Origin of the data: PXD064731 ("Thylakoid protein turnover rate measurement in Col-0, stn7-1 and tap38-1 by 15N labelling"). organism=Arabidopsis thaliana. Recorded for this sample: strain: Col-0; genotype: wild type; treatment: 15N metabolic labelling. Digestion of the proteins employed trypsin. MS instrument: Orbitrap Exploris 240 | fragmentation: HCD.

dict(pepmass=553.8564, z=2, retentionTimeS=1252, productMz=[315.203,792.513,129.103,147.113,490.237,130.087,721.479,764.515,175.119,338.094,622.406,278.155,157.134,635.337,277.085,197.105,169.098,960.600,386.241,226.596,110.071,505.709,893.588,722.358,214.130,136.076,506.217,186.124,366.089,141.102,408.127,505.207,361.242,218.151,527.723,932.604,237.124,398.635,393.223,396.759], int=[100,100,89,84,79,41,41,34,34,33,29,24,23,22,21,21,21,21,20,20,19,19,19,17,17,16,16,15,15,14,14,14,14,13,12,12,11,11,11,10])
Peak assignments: 147.113: y1; 218.151: y2; 315.203: y3; 386.241: y4; 893.588: y9; 214.130: b2; 622.406: b6; 721.479: b7; 361.242: b7²⁺; 792.513: b8; 396.759: b8²⁺; 960.600: b10; 129.103: y1-H2O; 130.087: y1-NH3; 197.105: b2-NH3; 393.223: b4-NH3; 764.515: a8; 932.604: a10; 141.102: int AP-CO; 169.098: int AP
Suggested sequence: GRPVVIVAPAK (confident)
Modifications: none; Calculated mass: 1105.6972 Da; Cleavages seen: 6 of 10; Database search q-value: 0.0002; Precursor neutral mass: 1105.698 Da